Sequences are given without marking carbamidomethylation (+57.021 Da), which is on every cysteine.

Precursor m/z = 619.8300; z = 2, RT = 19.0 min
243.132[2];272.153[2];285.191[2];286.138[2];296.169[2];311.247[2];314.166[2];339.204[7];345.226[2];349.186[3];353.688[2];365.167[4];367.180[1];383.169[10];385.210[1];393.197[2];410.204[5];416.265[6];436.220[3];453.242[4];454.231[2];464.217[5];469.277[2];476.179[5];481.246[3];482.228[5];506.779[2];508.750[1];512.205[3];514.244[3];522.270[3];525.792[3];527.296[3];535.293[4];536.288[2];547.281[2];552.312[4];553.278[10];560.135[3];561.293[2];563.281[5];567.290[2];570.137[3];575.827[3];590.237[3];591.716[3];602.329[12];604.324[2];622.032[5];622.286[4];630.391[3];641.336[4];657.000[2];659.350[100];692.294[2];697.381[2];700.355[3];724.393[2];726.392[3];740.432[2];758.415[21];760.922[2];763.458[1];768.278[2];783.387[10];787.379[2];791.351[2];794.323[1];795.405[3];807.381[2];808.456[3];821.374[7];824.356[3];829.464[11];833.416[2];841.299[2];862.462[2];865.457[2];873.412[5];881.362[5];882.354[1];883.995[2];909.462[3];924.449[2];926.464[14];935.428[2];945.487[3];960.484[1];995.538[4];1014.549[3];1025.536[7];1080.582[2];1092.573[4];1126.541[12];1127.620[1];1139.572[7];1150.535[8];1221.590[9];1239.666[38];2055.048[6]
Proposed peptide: VNVD(-18.01)AVGGEALGR
Certainty: 90%
Precursor error: +3.2 ppm
Matched intensity: 41%
Cleavages seen: 9 of 12
Source protein: Hemoglobin subunit delta (HBD, P02042)
Location: 19-31
Taxon: Homo sapiens
Annotated peaks:
- 285.191: a3
- 345.226: y3
- 410.204: b4
- 416.265: y4
- 464.217: b5-NH3
- 481.246: b5
- 527.296: y5-H2O
- 561.293: y12-H2O 2+
- 563.281: b6-NH3
- 602.329: y6
- 641.336: y7-H2O
- 659.350: y7
- 758.415: y8
- 829.464: y9
- 926.464: y10
- 1025.536: y11
- 1139.572: y12

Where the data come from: Sampled organism(s): Homo sapiens. Leaflet tissue homogenised in T-PER with protease inhibitors, acetone precipitation, urea, DTT/iodoacetamide, trypsin digestion, C18 ZipTip desalting; nanoUHPLC C18 (Bruker Fifteen column), timsTOF Pro DDA-PASEF, positive mode. Enzyme: trypsin.